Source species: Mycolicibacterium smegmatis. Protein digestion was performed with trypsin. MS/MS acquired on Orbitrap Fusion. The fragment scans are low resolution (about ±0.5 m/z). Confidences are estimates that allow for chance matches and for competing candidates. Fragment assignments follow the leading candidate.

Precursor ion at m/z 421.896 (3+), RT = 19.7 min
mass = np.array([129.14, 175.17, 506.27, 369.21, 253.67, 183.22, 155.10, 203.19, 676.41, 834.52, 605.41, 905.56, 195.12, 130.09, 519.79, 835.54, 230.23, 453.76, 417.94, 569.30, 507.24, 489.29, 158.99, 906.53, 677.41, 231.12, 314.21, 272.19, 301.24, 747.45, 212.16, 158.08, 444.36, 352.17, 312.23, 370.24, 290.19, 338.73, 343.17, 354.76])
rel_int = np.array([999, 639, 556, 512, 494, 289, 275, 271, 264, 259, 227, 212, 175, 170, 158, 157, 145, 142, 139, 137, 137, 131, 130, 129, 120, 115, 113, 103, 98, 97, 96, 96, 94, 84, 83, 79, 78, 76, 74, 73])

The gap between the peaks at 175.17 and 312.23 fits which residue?
Subtraction gives 137.06, which matches the residue mass of histidine (H) (137.06).

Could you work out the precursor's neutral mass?
That works out to 1262.666 Da: (m/z − 1.00728) × 3.

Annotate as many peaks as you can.
mz,ion
175.17,y1
253.67,y4++
312.23,y2
338.73,y6++
352.17,y3-NH3
369.21,y3
370.24,y3 isotope
417.94,y8++
444.36,y9-H2O++
489.29,y4-NH3 or a5
506.27,y4
507.24,y4 isotope
605.41,y5
676.41,y6
677.41,y6 isotope
747.45,y7
834.52,y8
835.54,y8 isotope
905.56,y9
906.53,y9 isotope

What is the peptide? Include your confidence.
KVMASAAVHGHR
Posterior probability: 99%

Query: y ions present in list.
y1, y2, y3, y4, y5, y6, y7, y8 and y9.